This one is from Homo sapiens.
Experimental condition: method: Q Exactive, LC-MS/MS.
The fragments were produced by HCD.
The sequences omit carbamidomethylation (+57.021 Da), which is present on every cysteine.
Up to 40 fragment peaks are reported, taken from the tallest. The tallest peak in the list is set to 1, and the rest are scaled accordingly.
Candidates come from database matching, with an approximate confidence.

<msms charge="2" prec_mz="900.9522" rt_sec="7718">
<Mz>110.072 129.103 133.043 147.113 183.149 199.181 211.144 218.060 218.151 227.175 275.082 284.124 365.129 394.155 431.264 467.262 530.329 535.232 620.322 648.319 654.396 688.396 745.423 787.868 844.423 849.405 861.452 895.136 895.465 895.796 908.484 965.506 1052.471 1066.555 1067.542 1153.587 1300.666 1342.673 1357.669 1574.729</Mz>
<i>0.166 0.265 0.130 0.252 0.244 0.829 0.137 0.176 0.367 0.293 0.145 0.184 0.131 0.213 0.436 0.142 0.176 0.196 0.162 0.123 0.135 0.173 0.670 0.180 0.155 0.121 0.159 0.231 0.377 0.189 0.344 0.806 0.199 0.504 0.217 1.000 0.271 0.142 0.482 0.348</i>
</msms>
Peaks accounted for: y1+ +K (147.113); y2+ +A (218.151); y4+ +NV (431.264); y5+ +V (530.329); y7+ +SA (688.396); y8+ +G (745.423); y9+ +Y (908.484); y10+ +G (965.506); y11+ +T (1066.555); y12+ +S (1153.587); y13+ +F (1300.666); y14+ +G (1357.669); y16+ +GC (1574.729); y16++ (787.868); b2+ +LI (227.175); b6+ (648.319); y1-H2O+ (129.103); a2+ (199.181); a6+ (620.322); internal-GC (218.060); internal-GCG (275.082); internal-CGF (365.129); C(cam) immonium (133.043)
Best hit: LIGCGFSTGYGSAVNVAK (prob. 0.99)
Modified residues: only the fixed ones | Monoisotopic mass: 1799.8876 Da | Precursor error: +1.2 ppm | Residues the ladder does not order: G3-C4, S12-A13, N15-V16